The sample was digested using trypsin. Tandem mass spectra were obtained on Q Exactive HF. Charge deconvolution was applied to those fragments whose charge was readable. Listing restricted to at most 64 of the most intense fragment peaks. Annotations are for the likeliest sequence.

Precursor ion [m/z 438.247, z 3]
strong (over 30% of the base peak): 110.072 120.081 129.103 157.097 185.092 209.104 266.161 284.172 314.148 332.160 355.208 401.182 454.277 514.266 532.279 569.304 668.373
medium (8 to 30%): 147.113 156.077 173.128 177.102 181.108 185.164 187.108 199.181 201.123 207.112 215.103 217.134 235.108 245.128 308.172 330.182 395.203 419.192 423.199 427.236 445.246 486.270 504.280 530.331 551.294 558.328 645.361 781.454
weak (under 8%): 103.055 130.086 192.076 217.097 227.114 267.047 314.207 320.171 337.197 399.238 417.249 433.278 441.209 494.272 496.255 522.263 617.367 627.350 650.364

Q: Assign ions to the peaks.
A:
mz,ion
147.113,y1
284.172,y2
355.208,y3
454.277,y4
569.304,y5
668.373,y6
781.454,y7
185.092,b2
332.160,b3
419.192,b4
532.279,b5
645.361,b6
129.103,y1-H2O
130.086,y1-NH3
266.161,y2-H2O
337.197,y3-H2O
551.294,y5-H2O
650.364,y6-H2O
314.148,b3-H2O
401.182,b4-H2O
514.266,b5-H2O
627.350,b6-H2O
157.097,a2
504.280,a5
617.367,a6
173.128,int(SL-CO)
181.108,int(AH-CO)
187.108,int(VD-CO)
201.123,int(SL)
207.112,int(FS-CO)
209.104,int(AH)
215.103,int(VD)
217.097,int(FS-H2O)
217.134,int(PF-CO)
235.108,int(FS)
245.128,int(PF)
308.172,int(VAH)
314.207,int(SLI)
423.199,int(DVAH)
445.246,int(PFSL)
558.328,int(PFSLI)
110.072,immonium H
120.081,immonium F

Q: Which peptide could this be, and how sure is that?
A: SPFSLIVDVAHK, good

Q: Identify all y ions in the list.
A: y1, y2, y3, y4, y5, y6 and y7.

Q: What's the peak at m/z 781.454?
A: m/z: 781.454 | Ion: y7 | Description: the last 7 residues (IVDVAHK), charge 1+

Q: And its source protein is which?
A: NmrA-like domain-containing protein (BJF96_g10301, A0AA44W7I1), residues 157 to 168.

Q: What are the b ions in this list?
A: b2, b3, b4, b5 and b6.